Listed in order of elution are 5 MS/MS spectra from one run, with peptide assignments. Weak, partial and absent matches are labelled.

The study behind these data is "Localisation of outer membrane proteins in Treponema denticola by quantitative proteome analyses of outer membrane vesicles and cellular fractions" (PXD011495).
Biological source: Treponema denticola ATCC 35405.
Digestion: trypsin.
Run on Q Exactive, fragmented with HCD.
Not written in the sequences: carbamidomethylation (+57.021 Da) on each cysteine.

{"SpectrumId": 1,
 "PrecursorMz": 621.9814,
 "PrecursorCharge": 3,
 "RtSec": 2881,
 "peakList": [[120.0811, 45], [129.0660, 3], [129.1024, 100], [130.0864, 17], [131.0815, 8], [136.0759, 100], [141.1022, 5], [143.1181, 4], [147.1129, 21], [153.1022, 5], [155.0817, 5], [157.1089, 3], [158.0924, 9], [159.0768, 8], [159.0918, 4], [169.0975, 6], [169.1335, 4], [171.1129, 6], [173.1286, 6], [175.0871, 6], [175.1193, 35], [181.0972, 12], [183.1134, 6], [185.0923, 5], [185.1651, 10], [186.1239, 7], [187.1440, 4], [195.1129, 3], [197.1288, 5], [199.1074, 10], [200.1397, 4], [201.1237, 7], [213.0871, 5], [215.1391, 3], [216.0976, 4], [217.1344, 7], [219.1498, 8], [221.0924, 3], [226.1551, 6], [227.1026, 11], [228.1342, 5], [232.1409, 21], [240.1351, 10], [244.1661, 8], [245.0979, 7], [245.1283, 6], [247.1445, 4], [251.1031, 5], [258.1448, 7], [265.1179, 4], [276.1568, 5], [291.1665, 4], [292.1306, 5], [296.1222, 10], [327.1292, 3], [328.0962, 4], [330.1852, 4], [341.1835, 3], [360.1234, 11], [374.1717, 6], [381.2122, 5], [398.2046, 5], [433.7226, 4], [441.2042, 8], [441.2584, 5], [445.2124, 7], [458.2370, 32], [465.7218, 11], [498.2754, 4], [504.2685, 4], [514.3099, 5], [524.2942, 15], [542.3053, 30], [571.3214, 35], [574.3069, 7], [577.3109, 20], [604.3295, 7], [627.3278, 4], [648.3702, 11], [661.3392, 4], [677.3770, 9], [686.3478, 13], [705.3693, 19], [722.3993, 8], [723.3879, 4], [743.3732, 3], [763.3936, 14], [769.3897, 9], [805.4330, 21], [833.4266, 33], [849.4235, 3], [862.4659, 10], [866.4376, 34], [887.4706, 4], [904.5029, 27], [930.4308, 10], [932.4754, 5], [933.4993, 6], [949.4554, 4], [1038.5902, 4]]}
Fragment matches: 175.12: y1 +R | 232.14: y2 +G | 181.10: y3^2 +E | 458.24: y4 +P | 571.32: y5 +I | 686.35: y6 +D | 930.43: y8 +PM(+15.99) | 465.72: y8^2 | 441.26: b5 | 542.31: b6 +T | 705.37: b7 +Y | 833.43: b8 +Q | 157.11: y1-H2O | 158.09: y1-NH3 | 769.39: y7-CH4SO | 866.44: y8-CH4SO | 433.72: y8-CH4SO^2 | 120.08: b2-NH3^2 | 524.29: b6-H2O | 514.31: a6 | 677.38: a7 | 805.43: a8 | 360.12: int(PM(+15.99)D) | 136.08: imm. Y
Candidate: RVGGATYQVPM(+15.99)DIPEGR isolated at M+2 - almost certain, 98%
Explained intensity: 47%

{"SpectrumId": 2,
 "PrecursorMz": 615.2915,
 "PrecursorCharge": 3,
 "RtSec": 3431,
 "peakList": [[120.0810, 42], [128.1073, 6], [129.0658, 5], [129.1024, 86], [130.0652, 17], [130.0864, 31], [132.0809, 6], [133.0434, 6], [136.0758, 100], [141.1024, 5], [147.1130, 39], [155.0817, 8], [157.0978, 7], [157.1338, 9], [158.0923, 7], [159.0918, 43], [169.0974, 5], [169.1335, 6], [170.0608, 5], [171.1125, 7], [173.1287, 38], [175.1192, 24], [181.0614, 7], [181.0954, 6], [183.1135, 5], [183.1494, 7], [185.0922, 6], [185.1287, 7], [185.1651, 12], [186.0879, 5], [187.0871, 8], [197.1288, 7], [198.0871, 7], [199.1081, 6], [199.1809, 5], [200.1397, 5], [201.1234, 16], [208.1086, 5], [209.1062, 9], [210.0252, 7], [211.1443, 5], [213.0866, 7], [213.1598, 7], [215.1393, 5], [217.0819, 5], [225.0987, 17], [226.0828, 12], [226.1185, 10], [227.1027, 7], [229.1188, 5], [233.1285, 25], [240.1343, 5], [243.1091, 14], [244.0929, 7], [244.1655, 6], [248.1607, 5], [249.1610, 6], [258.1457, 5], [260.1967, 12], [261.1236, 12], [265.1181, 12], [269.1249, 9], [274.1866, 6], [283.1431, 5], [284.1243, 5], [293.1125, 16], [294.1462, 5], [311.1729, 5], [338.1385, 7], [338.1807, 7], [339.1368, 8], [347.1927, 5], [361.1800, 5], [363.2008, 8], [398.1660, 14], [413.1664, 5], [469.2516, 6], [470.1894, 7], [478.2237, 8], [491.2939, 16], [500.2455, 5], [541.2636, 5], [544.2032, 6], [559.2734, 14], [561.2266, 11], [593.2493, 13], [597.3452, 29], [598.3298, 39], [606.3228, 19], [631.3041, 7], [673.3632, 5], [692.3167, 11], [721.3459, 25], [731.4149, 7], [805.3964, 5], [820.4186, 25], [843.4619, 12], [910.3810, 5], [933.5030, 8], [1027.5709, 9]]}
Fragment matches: 147.11: y1 +K | 491.29: y4 +STR | 606.32: y5 +D | 721.35: y6 +D | 361.18: y6^2 | 820.42: y7 +V | 933.50: y8 +I | 261.12: b2 +YP | 561.23: b5 +GNE | 910.38: b7 +YW | 129.10: y1-H2O | 130.09: y1-NH3 | 544.20: b5-NH3 | 233.13: a2 | 269.12: int(PGN) | 398.17: int(PGNE) | 136.08: imm. Y | 159.09: imm. W
Candidate: YPGNEYWIVDDSTRK isolated at M+1 - more likely than not, 65%; alternatively YPGN(+0.98)EYWIVDDSTRK - less likely, 25%
Deamidation and a 13C precursor both add about 1 Da.

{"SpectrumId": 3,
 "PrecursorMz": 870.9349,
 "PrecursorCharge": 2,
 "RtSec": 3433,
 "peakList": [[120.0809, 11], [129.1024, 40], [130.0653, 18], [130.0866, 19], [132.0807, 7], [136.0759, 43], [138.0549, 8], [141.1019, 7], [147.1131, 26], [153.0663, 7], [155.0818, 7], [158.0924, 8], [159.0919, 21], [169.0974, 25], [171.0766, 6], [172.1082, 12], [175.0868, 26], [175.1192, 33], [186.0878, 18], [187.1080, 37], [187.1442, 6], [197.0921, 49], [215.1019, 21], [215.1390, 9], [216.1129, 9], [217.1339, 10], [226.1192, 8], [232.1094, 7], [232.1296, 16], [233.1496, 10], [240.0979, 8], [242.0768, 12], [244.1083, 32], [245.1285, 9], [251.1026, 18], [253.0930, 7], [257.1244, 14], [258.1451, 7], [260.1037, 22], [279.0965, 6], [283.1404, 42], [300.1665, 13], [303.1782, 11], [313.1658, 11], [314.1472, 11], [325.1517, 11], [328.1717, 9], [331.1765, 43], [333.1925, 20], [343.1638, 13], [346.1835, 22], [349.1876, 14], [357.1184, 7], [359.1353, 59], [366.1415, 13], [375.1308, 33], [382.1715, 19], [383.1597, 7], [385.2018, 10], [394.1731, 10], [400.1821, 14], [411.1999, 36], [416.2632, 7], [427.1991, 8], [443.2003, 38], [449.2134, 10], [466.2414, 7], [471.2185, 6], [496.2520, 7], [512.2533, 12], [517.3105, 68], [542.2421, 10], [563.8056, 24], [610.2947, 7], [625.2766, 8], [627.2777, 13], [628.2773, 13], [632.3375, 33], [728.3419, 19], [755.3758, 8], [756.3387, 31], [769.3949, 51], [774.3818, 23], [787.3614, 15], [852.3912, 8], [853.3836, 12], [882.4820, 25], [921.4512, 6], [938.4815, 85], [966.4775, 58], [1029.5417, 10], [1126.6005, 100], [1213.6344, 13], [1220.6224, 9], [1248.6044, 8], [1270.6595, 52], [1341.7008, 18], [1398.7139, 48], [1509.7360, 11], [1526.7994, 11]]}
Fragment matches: 175.12: y1 +R | 303.18: y2 +Q | 416.26: y3 +L | 517.31: y4 +T | 632.34: y5 +D | 769.39: y6 +H | 882.48: y7 +L | 1029.54: y8 +F | 1126.60: y9 +P | 563.81: y9^2 | 1213.63: y10 +S | 1270.66: y11 +G | 1341.70: y12 +A | 1398.71: y13 +G | 215.10: b2 +(+42.01)-TA | 343.16: b3 +Q | 400.18: b4 +G | 471.22: b5 +A | 158.09: y1-NH3 | 1509.74: y14-NH3 | 755.38: y14-NH3^2 | 197.09: b2-H2O | 325.15: b3-H2O | 382.17: b4-H2O | 383.16: b4-NH3 | 187.11: a2 | 186.09: int(GAG) | 257.12: int(AQG) | 314.15: int(QGAG) | 120.08: imm. F
Candidate: (+42.01)-TAQGAGSPFLHDTLQR - highly likely, 85%
Explained intensity: 38%

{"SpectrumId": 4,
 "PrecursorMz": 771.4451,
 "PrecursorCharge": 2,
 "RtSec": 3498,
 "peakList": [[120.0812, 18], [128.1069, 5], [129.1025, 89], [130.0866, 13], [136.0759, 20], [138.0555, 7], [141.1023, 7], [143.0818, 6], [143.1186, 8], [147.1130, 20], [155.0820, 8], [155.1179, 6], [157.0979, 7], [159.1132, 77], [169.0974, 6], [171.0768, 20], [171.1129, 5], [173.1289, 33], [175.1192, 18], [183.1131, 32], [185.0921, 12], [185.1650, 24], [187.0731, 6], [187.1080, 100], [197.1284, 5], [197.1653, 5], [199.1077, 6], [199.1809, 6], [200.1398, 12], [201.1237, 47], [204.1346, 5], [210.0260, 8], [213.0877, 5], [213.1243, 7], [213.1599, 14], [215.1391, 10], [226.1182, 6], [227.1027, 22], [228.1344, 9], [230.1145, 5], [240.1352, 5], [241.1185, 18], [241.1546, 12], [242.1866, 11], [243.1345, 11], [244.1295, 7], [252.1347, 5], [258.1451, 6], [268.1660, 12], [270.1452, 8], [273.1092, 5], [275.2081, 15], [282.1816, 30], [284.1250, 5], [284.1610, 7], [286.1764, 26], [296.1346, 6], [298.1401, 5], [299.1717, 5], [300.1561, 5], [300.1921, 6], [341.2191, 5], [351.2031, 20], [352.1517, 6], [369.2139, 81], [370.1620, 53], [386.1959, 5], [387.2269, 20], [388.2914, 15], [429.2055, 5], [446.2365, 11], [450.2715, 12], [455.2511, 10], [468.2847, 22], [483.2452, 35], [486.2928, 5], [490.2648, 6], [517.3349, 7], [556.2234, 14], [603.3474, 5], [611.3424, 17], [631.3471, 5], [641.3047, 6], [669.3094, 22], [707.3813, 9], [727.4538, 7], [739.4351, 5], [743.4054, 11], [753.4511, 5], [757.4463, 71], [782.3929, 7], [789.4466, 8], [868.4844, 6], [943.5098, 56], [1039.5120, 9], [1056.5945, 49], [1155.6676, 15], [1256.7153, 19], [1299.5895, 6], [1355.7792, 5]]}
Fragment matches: 147.11: y1 +K | 275.21: y2 +K | 388.29: y3 +L | 517.33: y4 +E | 757.45: y6 +PE(+14.02) | 943.51: y8 +GE | 1056.59: y9 +I | 1155.67: y10 +V | 1256.72: y11 +T | 1355.78: y12 +V | 187.11: b2 +SV | 286.18: b3 +V | 387.23: b4 +T | 486.29: b5 +V | 129.10: y1-H2O | 130.09: y1-NH3 | 739.44: y6-H2O | 868.48: y7-H2O | 169.10: b2-H2O | 268.17: b3-H2O | 369.21: b4-H2O | 468.28: b5-H2O | 159.11: a2 | 143.12: int(IG-CO) | 171.11: int(IG) | 173.13: int(VT-CO) | 183.11: int(VT-H2O) | 185.17: int(VI-CO) | 187.07: int(GE) | 199.11: int(EP-CO) | 201.12: int(VT) | 213.12: int(PE(+14.02)-CO) | 213.16: int(VI) | 215.14: int(EL-CO) | 227.10: int(EP) | 241.12: int(PE(+14.02)) | 242.19: int(LK) | 243.13: int(EL) | 273.11: int(E(+14.02)E) | 282.18: int(VVT-H2O) | 284.13: int(GEP) | 300.16: int(IGE) | 300.19: int(VVT) | 352.15: int(EPE(+14.02)-H2O) | 370.16: int(EPE(+14.02)) | 483.25: int(PE(+14.02)EL) | 611.34: int(PE(+14.02)ELK)
Candidate: SVVTVIGEPE(+14.02)ELKK - highly likely, 85%; alternatively SVVTVIGEPEE(+14.02)LKK - less likely, 5%
Localization is not certain.
Explained intensity: 72%

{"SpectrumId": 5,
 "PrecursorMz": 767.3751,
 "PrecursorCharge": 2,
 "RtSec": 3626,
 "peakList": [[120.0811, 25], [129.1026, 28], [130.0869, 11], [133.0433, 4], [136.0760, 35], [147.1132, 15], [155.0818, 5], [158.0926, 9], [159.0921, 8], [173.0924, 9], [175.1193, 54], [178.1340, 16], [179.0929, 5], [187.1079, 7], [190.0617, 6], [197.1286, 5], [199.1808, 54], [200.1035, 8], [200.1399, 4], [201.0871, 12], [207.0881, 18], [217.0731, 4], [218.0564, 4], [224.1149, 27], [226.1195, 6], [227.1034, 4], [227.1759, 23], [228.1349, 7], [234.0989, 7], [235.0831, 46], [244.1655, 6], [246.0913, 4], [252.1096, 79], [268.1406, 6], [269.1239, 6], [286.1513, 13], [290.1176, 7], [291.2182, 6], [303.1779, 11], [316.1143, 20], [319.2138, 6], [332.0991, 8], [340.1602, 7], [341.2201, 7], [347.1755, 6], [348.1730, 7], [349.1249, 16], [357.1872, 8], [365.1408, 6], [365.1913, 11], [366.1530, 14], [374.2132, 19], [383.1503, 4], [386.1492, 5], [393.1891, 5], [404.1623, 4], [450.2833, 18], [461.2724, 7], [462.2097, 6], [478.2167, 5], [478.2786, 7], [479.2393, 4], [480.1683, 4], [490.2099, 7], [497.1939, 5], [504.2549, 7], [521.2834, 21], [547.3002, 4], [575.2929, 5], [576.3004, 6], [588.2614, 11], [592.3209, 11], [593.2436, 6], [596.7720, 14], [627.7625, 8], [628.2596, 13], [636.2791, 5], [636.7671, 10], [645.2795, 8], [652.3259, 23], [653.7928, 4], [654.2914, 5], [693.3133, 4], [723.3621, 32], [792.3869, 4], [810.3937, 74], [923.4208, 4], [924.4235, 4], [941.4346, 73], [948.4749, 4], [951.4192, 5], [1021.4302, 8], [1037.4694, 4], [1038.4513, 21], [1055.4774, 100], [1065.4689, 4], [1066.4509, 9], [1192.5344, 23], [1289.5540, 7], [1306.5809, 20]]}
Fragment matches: 175.12: y1 +R | 303.18: y2 +Q | 374.21: y3 +A | 521.28: y4 +F | 652.33: y5 +M | 941.43: y8 +MSA | 1055.48: y9 +N | 1192.53: y10 +H | 596.77: y10^2 | 1306.58: y11 +N | 653.79: y11^2 | 227.18: b2 +II | 341.22: b3 +N | 478.28: b4 +H | 592.32: b5 +N | 723.36: b6 +M | 810.39: b7 +S | 158.09: y1-NH3 | 286.15: y2-NH3 | 357.19: y3-NH3 | 504.25: y4-NH3 | 923.42: y8-H2O | 1037.47: y9-H2O | 1038.45: y9-NH3 | 588.26: y10-NH3^2 | 1289.55: y11-NH3 | 645.28: y11-NH3^2 | 575.29: b5-NH3 | 792.39: b7-H2O | 199.18: a2 | 450.28: a4 | 200.10: int(AQ) | 200.14: int(IN-CO) | 224.11: int(NH-CO) | 228.13: int(IN) | 246.09: int(NM) | 252.11: int(NH) | 290.12: int(MSA) | 365.19: int(INH) | 366.15: int(NHN) | 383.15: int(HNM) | 404.16: int(NMSA) | 479.24: int(INHN) | 497.19: int(NHNM) | 120.08: imm. F | 576.30: b5-NH3+i | 654.29: y11^2+i | 924.42: y8-H2O+i
Candidate: IINHNMSAMFAQR isolated at M+1 - highly likely, 90%
Explained intensity: 66%